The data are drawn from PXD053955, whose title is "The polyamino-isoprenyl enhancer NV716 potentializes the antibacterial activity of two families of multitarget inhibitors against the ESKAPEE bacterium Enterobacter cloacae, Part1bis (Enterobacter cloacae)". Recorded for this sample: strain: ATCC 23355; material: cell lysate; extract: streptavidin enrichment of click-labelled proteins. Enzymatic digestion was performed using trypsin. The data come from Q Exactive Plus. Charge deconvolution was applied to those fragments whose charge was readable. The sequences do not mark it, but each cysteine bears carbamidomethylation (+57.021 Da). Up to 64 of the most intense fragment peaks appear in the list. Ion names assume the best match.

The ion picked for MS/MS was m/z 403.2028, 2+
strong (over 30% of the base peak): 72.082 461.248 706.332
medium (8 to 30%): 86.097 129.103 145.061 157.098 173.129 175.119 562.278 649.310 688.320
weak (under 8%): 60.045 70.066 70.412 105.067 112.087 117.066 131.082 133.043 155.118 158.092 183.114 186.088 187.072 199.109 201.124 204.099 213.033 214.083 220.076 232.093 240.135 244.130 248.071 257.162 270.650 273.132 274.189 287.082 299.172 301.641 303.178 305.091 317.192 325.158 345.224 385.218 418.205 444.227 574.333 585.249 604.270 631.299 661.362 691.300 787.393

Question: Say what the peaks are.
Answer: 175.119 y1, 274.189 y2, 345.224 y3, 562.278 y5, 649.310 y6, 325.158 y6++, 706.332 y7, 157.098 b2, 244.130 b3, 158.092 y1-NH3, 257.162 y2-NH3, 385.218 y4-NH3, 273.132 y5-NH3++, 688.320 y7-H2O, 129.103 a2, 117.066 int. GS-CO, 145.061 int. GS, 220.076 int. SC-CO, 248.071 int. SC, 287.082 int. GSC-H2O, 305.091 int. GSC, 60.045 immonium S, 72.082 immonium V, 112.087 immonium R-NH3, 133.043 immonium C(cam)

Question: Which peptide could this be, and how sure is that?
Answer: VGSCGAVR
Assignment confidence: secure, 99%

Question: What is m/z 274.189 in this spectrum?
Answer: What appears at m/z 274.189 is y2, namely the last 2 residues (VR), charge 1+.

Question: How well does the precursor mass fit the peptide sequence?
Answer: Expected m/z 403.2029; deviation -0.2 ppm.

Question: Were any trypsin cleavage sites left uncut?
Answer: It has none.

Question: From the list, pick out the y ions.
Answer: y1, y2, y3, y5, y6 and y7.